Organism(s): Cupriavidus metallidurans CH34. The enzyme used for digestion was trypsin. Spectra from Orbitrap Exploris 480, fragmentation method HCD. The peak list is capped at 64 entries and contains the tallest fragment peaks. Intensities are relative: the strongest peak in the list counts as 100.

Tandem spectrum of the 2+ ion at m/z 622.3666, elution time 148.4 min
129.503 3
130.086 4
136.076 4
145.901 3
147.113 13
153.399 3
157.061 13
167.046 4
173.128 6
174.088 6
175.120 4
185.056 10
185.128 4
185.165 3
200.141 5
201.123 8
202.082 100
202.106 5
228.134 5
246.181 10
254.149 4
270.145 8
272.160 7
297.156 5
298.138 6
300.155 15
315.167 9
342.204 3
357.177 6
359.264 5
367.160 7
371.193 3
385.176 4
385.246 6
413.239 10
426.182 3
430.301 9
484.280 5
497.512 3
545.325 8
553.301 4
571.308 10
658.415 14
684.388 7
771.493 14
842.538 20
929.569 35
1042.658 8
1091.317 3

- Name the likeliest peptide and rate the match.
  1) SNLSALLDALVK (99%)

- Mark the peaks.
  b(2)	202.082
y(9)	929.569
y(8)	842.538
internal-LDA	300.155
y(7)	771.493
y(6)	658.415
y(1)	147.113
b(2)-NH3	185.056
internal-ALLD	413.239
y(2)	246.181
y(4)	430.301
b(3)	315.167
y(5)	545.325
internal-LS	201.123
y(10)	1042.658
internal-LSA	272.160
internal-LS-CO	173.128
a(2)	174.088
b(3)-NH3	298.138
internal-LSAL	385.246
y(3)	359.264
internal-NL-CO	200.141
internal-NL	228.134
b(3)-H2O	297.156
b(4)-NH3	385.176
internal-LSA-H2O	254.149
internal-AL	185.128
y(1)-NH3	130.086
internal-LLD	342.204

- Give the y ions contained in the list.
  y1, y2, y3, y4, y5, y6, y7, y8, y9 and y10.

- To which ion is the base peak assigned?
  The m/z 202.082 peak is b(2), meaning the first 2 residues (SN), charge 1+.

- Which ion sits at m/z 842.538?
  The peak at m/z 842.538 is assigned to y(8), which represents the last 8 residues (ALLDALVK), charge 1+.

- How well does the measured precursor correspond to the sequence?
  Referenced to the computed m/z of 622.3665, the error is +0.2 ppm.